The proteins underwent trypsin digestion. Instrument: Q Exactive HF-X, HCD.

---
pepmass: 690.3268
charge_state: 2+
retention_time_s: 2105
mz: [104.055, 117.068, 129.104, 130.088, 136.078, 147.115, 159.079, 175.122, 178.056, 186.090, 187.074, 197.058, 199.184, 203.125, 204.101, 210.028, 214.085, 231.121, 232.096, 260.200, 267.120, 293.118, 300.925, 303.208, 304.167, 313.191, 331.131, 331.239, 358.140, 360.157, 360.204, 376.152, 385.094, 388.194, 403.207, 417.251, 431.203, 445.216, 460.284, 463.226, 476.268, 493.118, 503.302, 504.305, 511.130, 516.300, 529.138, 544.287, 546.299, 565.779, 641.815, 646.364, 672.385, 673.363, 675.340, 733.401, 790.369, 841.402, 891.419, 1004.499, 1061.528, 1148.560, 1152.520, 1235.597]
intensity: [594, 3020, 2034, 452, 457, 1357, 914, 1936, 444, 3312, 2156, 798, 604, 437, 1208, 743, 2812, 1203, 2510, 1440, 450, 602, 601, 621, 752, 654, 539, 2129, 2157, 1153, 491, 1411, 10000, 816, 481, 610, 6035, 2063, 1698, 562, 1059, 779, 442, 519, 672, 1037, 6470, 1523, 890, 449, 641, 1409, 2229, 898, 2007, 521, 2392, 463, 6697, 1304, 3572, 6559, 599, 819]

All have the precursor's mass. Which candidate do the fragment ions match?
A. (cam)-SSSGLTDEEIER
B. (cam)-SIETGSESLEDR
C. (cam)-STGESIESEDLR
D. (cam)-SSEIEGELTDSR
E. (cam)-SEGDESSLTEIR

The answer is A. Matches (b and y ions) = 12 for A, 2 for B, 2 for C, 4 for D and 4 for E.

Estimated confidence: 85%
Ions assigned: a1 at 117.07, y1 at 175.12, a2 at 204.10, b2-H2O at 214.09, b2 at 232.10, y2 at 304.17, b4-H2O at 358.14, b4 at 376.15, y3 at 417.25, y4 at 546.30, y10-H2O 2+ at 565.78, y5 at 675.34, y6 at 790.37, y7 at 891.42, y8 at 1004.50, y9 at 1061.53, y10 at 1148.56, y11 at 1235.60